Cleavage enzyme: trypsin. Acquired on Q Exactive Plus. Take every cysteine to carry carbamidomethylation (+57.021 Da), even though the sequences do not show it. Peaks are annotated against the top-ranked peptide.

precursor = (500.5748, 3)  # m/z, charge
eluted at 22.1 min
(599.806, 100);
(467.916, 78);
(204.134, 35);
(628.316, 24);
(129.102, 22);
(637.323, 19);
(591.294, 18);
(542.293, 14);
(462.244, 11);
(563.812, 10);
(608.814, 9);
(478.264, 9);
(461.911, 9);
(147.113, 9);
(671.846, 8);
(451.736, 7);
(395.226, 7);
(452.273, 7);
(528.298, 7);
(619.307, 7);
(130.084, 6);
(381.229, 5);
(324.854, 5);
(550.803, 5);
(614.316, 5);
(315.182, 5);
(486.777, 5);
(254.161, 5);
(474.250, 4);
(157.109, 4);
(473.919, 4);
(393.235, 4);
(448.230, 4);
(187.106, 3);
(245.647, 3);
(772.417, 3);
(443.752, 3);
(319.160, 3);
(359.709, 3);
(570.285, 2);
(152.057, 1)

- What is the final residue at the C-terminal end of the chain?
  K (lysine).

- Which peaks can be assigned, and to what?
  y1 (147.113), y2 (204.134), y3 (319.160), b2 (254.161), b6++ (359.709), b7++ (395.226), b8++ (443.752), y1-H2O (129.102), y1-NH3 (130.084), y2-NH3 (187.106), b3-NH3 (393.235), b4-NH3++ (245.647), b7-NH3 (772.417), b9-H3PO4++ (478.264), b10-H3PO4++ (542.293), b11-H3PO4++ (599.806), b12-H3PO4++ (628.316), prec-H3PO4+++ (467.916)

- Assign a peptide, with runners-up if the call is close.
  RPRPPNAPS[Phospho]QDGK
Assignment confidence: firm, 99%

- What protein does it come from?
  Y-box-binding protein 3 (YBX3, P16989), residues 338 to 350.

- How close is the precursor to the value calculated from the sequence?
  We calculate m/z 500.5753, so the error is -1.1 ppm.

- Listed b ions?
  b2, b6, b7 and b8.

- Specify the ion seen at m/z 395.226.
  m/z 395.226 is due to b7++, that is, the first 7 residues (RPRPPNA), charge 2+.